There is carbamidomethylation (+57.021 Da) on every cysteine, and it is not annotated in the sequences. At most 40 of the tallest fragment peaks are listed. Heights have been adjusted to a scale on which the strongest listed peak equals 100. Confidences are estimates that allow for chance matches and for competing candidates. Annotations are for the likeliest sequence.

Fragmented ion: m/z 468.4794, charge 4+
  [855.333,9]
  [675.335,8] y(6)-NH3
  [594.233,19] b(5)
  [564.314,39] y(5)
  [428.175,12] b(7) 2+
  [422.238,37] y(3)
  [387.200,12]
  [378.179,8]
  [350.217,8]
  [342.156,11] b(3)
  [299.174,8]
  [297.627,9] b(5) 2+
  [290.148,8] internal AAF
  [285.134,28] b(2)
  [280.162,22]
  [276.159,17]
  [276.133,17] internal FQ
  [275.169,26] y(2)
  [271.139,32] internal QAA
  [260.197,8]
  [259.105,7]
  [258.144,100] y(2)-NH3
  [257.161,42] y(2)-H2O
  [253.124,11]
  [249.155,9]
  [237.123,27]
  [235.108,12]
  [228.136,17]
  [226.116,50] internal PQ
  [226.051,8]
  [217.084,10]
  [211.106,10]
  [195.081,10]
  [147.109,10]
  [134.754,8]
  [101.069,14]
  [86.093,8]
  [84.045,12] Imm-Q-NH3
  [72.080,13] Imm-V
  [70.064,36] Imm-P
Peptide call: HFGHDFNPQVQAAFQK
Confidence in the match: good
Chemical formula: C86H119N25O23; Precursor error: -1.4 ppm; Matched intensity: 67%; Cleavages seen: 7 of 15; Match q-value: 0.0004; Residues whose order the peaks leave open: H1-F2, H4-D5, F6-N7, P8-Q11, Q15-K16

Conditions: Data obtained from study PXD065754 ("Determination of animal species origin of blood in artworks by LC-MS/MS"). Proteins were cut into peptides with trypsin. Analysis was carried out on timsTOF HT.